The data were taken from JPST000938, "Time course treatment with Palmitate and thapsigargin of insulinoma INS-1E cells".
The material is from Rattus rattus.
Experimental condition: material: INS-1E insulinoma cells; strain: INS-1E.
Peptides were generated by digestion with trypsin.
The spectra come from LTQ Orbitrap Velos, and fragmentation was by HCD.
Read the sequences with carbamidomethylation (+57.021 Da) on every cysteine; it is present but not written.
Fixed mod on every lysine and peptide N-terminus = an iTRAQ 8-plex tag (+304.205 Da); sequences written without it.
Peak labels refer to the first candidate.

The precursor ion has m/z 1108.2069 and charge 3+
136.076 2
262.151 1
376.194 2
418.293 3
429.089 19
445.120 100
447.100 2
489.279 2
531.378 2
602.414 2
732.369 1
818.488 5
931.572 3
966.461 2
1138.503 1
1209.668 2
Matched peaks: 818.488 [b5] | 931.572 [b6] | 418.293 [b1] | 376.194 [y3] | 1209.668 [b8] | 489.279 [y4] | 531.378 [b2] | 602.414 [b3] | 136.076 [Y immonium] | 966.461 [y8] | 1138.503 [y10] | 732.369 [y6] | 262.151 [y2]
Top candidate: LLASEIYDILQSSNM(+15.99)ADGDSFNEINSR, 90%
Modified residues: oxidation on M15
Calculated mass: 3321.5978 Da
Bonds covered: 12 of 26
Source protein: Armadillo repeat-containing protein 1 (Armc1, A0A9K3Y717)
Order not shown by the fragments: S4-E5, Y7-D8, I9-D17, G18-D19, S20-F21, N22-E23, S26-R27